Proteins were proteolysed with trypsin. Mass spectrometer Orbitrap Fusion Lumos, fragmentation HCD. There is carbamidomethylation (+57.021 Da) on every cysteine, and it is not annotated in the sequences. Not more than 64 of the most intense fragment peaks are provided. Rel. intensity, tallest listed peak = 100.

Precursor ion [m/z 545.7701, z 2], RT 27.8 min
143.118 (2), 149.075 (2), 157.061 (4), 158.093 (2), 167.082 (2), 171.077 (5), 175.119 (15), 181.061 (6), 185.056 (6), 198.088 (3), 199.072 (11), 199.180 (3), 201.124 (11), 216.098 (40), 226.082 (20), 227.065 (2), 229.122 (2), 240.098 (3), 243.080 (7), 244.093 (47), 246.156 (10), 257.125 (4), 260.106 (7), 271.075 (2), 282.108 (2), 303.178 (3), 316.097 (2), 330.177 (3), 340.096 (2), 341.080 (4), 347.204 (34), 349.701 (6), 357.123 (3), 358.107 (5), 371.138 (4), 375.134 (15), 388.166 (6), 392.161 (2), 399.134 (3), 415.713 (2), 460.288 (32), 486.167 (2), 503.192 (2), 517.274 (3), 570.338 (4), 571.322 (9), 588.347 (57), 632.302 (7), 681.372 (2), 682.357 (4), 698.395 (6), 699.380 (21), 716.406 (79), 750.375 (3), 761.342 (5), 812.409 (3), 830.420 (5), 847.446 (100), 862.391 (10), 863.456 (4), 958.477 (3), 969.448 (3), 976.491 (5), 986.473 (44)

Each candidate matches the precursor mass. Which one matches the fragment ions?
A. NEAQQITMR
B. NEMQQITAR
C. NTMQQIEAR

B fits best.

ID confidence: 99%
Marked peaks:
y1-NH3 158.093
y1 175.119
a2 216.098
b2-H2O 226.082
b2-NH3 227.065
b2 244.093
y2 246.156
internal QQ 257.125
internal MQ 260.106
y3-NH3 330.177
y3 347.204
y6-H2O²⁺ 349.701
b3-H2O 357.123
b3-NH3 358.107
b3 375.134
internal MQQ 388.166
y7-NH3²⁺ 415.713
y4 460.288
b4-NH3 486.167
b4 503.192
y5-H2O 570.338
y5-NH3 571.322
y5 588.347
y6-H2O 698.395
y6-NH3 699.380
y6 716.406
y7-NH3 830.420
y7 847.446
y8-H2O 958.477
y8 976.491
Looks chimeric with: DLTEDEVNR, 2+, precursor 545.75. Ions: y4 517.274, y5 632.302, y6 761.342, y7 862.391